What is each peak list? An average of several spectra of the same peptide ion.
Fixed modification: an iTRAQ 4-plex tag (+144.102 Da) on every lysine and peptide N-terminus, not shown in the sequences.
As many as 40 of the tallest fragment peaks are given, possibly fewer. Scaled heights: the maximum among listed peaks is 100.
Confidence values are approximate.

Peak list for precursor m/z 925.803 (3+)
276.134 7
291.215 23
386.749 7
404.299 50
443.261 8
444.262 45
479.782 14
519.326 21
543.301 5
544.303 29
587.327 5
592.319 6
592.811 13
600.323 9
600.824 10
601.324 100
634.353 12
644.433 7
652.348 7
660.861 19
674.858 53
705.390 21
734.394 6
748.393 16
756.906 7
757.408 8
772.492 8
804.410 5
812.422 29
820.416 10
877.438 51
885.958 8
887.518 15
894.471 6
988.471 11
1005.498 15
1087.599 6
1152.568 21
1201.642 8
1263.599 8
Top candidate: KNLQDAENFFQFQGDADDLK (high)
PTMs: only the fixed ones | Cleavages seen: 17 of 19
Peaks accounted for: 601.324 (b8^2), 674.858 (b9^2), 877.438 (y7), 404.299 (y2), 444.262 (b5^2), 544.303 (b7^2), 812.422 (b11^2), 291.215 (y1), 519.326 (y3), 1152.568 (y9), 705.390 (y5), 748.393 (b10^2), 1005.498 (y8), 887.518 (b5), 479.782 (b6^2), 592.811 (b8-NH3^2), 634.353 (y4), 988.471 (y8-NH3), 820.416 (y6), 772.492 (b4), 1263.599 (y10-NH3), 885.958 (b12^2), 1201.642 (b8), 276.134 (int. FQ), 644.433 (b3), 386.749 (b4^2), 592.319 (b8-H2O^2), 1087.599 (b7)

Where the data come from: The biological material was derived from Plasmodium falciparum. Fragmentation by HCD.